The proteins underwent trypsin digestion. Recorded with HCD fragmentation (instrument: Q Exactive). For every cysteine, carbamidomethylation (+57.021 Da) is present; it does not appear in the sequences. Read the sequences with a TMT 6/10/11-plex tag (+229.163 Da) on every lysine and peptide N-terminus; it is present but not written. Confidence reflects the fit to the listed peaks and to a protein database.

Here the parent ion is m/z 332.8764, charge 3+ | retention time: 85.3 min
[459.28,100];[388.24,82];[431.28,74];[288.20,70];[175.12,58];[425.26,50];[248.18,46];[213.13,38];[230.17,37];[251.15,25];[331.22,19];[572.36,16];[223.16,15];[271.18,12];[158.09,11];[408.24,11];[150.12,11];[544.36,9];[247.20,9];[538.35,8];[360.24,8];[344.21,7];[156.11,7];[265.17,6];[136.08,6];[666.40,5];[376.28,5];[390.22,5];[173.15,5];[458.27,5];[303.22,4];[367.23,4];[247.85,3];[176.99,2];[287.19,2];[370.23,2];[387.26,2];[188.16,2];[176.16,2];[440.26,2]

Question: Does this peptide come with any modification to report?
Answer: No modification to report.

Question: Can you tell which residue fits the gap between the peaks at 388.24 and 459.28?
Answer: The gap equals 71.04 and corresponds to alanine (A), which has a residue mass of 71.04.

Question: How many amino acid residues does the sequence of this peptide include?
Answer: Number of residues: 7.

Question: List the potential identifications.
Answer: TGALHLR [confident, 99%]

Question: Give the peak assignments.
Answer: 459.28 is b3+; 388.24 is b2+; 431.28 is a3+; 288.20 is y2+; 175.12 is y1+; 425.26 is y3+; 213.13 is y3++; 230.17 is intact tag; 251.15 is int(LH); 331.22 is b1+; 572.36 is b4+; 223.16 is int(LH-CO); 271.18 is y2-NH3+; 158.09 is y1-NH3+; 408.24 is y3-NH3+; 544.36 is a4+; 538.35 is y4+; 360.24 is a2+; 666.40 is y6+; 303.22 is a1+; 370.23 is b2-H2O+

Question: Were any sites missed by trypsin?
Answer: No site was missed.

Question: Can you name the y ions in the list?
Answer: y1, y2, y3, y4 and y6.